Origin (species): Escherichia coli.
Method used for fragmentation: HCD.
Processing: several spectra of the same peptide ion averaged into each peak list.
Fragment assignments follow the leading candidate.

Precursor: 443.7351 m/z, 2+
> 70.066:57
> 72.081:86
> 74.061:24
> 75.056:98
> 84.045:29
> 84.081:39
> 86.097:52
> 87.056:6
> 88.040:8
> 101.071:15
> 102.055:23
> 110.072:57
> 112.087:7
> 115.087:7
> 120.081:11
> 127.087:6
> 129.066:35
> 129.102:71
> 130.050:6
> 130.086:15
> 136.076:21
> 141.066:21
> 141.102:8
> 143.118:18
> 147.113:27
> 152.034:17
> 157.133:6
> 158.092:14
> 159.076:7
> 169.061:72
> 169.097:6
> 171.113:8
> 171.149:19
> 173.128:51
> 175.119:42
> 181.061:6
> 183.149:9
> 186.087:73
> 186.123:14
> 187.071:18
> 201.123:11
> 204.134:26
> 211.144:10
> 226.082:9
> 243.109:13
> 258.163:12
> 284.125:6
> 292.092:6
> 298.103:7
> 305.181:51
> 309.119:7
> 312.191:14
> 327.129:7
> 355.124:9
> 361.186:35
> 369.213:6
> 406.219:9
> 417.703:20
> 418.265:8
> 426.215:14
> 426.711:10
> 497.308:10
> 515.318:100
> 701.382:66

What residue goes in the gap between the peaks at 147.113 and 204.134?
The gap amounts to 57.021; the matching residue is glycine (G) at residue mass 57.021.

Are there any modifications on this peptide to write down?
No.

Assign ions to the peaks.
147.113 [y(1)], 204.134 [y(2)], 305.181 [y(3)], 418.265 [y(4)], 515.318 [y(5)], 258.163 [y(5)^2], 701.382 [y(7)], 186.087 [b(2)], 243.109 [b(3)], 129.102 [y(1)-18], 130.086 [y(1)-17], 186.123 [y(2)-18], 201.123 [y(4)-17^2], 497.308 [y(5)-18], 406.219 [y(8)-18^2], 169.061 [b(2)-17], 226.082 [b(3)-17], 355.124 [b(4)-17], 158.092 [a(2)], 141.066 [internal-TG-18], 159.076 [internal-TG], 183.149 [internal-PL-28], 187.071 [internal-GE], 211.144 [internal-PL], 284.125 [internal-GEP], 312.191 [internal-PLT], 369.213 [internal-PLTG], 70.066 [immonium P], 74.061 [immonium T], 84.045 [immonium E-18], 84.081 [immonium K-17], 86.097 [immonium L/I], 101.071 [immonium Q], 102.055 [immonium E]

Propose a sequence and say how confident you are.
GQGEPLTGK
Assignment confidence: confident
Alternative assignments: none in contention

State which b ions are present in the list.
b2 and b3.

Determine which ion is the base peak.
You are looking at y(5) at m/z 515.318, which corresponds to the last 5 residues (PLTGK), charge 1+.

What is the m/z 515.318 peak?
m/z 515.318 is due to y(5), that is, the last 5 residues (PLTGK), charge 1+.

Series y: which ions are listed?
y1, y2, y3, y4, y5 and y7.